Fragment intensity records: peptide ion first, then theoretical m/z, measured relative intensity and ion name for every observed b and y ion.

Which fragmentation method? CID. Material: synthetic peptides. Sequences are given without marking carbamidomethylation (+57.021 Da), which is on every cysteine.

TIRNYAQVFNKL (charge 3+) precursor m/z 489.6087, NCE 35
187.624 6 y3(2+) | 215.139 5 b2 | 243.145 5 b4(2+) | 260.197 3 y2 | 261.158 4 y4(2+)
310.692 23 y5(2+) | 324.677 5 b5(2+) | 360.195 32 b6(2+) | 371.240 3 b3 | 374.240 27 y3
410.240 17 y7(2+) | 424.225 77 b7(2+) | 473.759 41 b8(2+) | 521.308 100 y4 | 547.293 11 b9(2+)
548.793 2 y9(2+) | 604.315 6 b10(2+) | 620.377 74 y5 | 626.844 33 y10(2+) | 648.346 7 b5
668.362 37 b11(2+) | 683.385 2 y11(2+) | 719.383 24 b6 | 748.435 41 y6 | 819.472 2 y7
847.442 19 b7 | 946.510 4 b8 | 1093.579 1 b9

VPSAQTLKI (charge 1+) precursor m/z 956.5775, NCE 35
355.198 3 b4 | 373.281 2 y3 | 474.329 6 y4 | 483.256 22 b5 | 584.304 23 b6
602.387 5 y5 | 673.424 13 y6 | 697.388 76 b7 | 760.456 17 y7 | 825.483 100 b8
857.509 15 y8

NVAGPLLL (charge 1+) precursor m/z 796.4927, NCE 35
455.323 41 y4 | 512.344 56 y5 | 552.314 24 b6 | 583.381 100 y6 | 665.398 74 b7
682.450 3 y7